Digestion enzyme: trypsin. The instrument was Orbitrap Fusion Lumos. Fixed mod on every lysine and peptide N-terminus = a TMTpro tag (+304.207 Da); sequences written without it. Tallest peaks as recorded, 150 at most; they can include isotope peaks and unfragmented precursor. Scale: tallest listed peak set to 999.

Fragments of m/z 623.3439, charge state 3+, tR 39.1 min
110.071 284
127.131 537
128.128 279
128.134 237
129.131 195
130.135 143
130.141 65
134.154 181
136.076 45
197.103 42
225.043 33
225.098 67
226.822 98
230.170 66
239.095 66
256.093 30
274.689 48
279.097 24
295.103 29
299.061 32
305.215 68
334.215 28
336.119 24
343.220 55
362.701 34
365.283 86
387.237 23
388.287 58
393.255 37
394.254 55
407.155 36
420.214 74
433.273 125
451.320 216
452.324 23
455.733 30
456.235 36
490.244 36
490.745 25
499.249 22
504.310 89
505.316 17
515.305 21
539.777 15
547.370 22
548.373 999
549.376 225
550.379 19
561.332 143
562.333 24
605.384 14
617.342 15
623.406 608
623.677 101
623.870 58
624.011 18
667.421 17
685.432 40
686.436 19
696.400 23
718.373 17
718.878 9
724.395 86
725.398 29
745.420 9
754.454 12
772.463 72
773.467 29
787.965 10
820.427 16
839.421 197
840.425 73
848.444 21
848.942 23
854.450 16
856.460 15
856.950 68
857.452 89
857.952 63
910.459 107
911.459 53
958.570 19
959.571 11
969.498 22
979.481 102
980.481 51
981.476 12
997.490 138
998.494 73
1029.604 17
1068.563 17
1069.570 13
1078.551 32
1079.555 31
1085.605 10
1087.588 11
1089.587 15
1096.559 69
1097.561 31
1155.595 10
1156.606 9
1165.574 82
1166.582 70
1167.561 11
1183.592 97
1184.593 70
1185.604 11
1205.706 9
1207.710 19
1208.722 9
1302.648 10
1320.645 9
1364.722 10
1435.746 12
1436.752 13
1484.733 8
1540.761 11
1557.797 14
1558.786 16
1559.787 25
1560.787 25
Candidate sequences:
1) QAGYDASVSHPK (prob. 99%)
Precursor error: +0.7 ppm
Share of listed intensity explained: 73%
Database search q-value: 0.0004
Observed mass: 1867.010 Da
Residues whose order the peaks leave open: none
Matched peaks:
m/z 548.37: y2
m/z 127.13: reporter
m/z 110.07: imm(H)
m/z 128.13: reporter
m/z 128.13: reporter
m/z 549.38: y2 13C
m/z 451.32: y1
m/z 839.42: b5
m/z 129.13: reporter
m/z 134.15: reporter
m/z 130.14: reporter
m/z 561.33: b3
m/z 997.49: b7
m/z 433.27: b1
m/z 910.46: b6
m/z 979.48: b7-H2O
m/z 1183.59: b9
m/z 504.31: b2
m/z 724.40: b4
m/z 1165.57: b9-H2O
m/z 840.43: b5 13C
m/z 998.49: b7 13C
m/z 772.46: y4
m/z 1184.59: b9 13C
m/z 1166.58: b9-H2O 13C
m/z 1096.56: b8
m/z 305.22: intact tag
m/z 225.10: internal SH
m/z 130.14: reporter
m/z 343.22: y3++
m/z 911.46: b6 13C
m/z 980.48: b7-H2O 13C
m/z 274.69: y2++
m/z 136.08: imm(Y)
m/z 197.10: internal SH-CO
m/z 685.43: y3
m/z 407.16: internal AGYD
m/z 1078.55: b8-H2O
m/z 1079.56: b8-H2O 13C
m/z 1097.56: b8 13C
m/z 725.40: b4 13C
m/z 773.47: y4 13C
m/z 562.33: b3 13C
m/z 336.12: internal GYD
m/z 279.10: internal YD
m/z 696.40: a4
m/z 452.32: y1 13C
m/z 969.50: a7
m/z 515.31: y7++
m/z 686.44: y3 13C
m/z 550.38: y2 13C2
m/z 958.57: y6
m/z 667.42: y3-H2O
m/z 505.32: b2 13C
m/z 1029.60: y7
m/z 1068.56: a8
m/z 718.37: y11++
m/z 617.34: prec-H2O+++
m/z 1069.57: a8 13C
m/z 1436.75: y11 13C
m/z 1435.75: y11
m/z 754.45: y4-H2O
m/z 1185.60: b9 13C2
m/z 959.57: y6 13C
m/z 1155.60: a9
m/z 1302.65: b10-H2O
m/z 1364.72: y10
m/z 1156.61: a9 13C
m/z 1320.65: b10
m/z 718.88: y11++ 13C